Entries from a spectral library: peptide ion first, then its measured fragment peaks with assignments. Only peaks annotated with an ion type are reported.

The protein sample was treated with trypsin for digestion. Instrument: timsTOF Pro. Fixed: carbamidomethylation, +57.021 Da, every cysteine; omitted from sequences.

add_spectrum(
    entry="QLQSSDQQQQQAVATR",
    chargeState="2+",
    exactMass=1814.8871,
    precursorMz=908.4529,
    peakList=[(276.166,5,"y2"),(347.199,29,"y3"),(353.178,5,"b3-NH3"),(370.212,11,"b3"),(440.211,6,"b4-NH3"),(446.266,7,"y4"),(457.236,4,"b4"),(517.304,10,"y5"),(642.272,7,"b6-NH3"),(645.364,16,"y6"),(659.298,5,"b6"),(773.418,10,"y7"),(779.368,3,"y14-NH3++"),(787.877,6,"y14++"),(844.415,3,"y15++"),(884.466,2,"y8-NH3"),(897.404,5,"b8-H2O"),(898.388,4,"b8-NH3"),(899.443,33,"prec-H2O++"),(1026.449,3,"b9-NH3"),(1029.545,3,"y9"),(1272.623,3,"y11"),(1446.677,6,"y13"),(1469.697,3,"b13"),(1815.890,100,"prec")]
)
Estimated probability: 99%